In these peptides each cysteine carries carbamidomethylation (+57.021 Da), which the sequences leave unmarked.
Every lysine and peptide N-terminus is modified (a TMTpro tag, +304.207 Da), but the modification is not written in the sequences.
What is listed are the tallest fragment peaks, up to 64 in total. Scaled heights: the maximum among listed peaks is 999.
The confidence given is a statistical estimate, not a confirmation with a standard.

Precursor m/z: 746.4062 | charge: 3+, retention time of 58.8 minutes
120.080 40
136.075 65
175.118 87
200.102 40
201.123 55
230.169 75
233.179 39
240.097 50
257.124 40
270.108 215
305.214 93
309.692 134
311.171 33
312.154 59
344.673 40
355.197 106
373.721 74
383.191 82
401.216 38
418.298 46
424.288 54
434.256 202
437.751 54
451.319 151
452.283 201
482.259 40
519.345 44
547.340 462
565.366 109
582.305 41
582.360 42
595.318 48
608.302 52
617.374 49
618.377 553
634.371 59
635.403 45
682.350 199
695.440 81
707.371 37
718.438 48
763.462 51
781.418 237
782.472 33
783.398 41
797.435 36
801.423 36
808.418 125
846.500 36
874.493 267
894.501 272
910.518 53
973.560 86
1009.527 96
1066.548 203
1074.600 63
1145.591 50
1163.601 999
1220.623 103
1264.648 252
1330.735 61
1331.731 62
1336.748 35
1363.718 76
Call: ELAQQVTPGDIVSTYGVR (almost certain, 99%)
Calculated mass: 2236.2024 Da | Organism: Homo sapiens | Measured neutral mass: 2236.197 Da
Assigned peaks: {"immonium Y": 136.08, "y1": 175.12, "AQ internal": 200.10, "VT internal": 201.12, "QQ internal": 257.12, "PGD internal": 270.11, "cleaved tag": 305.21, "VTPG internal": 355.20, "PGDI internal": 383.19, "b1": 434.26, "PGDIV internal": 482.26, "a2": 519.35, "b2": 547.34, "y11(2+)": 582.31, "y5": 595.32, "b3": 618.38, "y6": 682.35, "y7": 781.42, "y15-H2O(2+)": 801.42, "a5": 846.50, "b5": 874.49, "y8": 894.50, "b6": 973.56, "y9": 1009.53, "y10": 1066.55, "b7": 1074.60, "y11-H2O": 1145.59, "y11": 1163.60, "y12": 1264.65, "y13": 1363.72}

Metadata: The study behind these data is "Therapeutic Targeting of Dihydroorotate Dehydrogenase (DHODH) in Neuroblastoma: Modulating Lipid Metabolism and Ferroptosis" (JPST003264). The analysed material came from Homo sapiens. Sample details: strain: SK-N-BE(2)C; material: cells; medium: DMEM with 10% fetal bovine serum; mixed conditions: Regorafenib vs DMSO vehicle, DHODH shRNA knockdown vs LacZ control; fraction: fraction 7. Digestion was done with trypsin. Instrument: Orbitrap Fusion Lumos; fragmentation: HCD.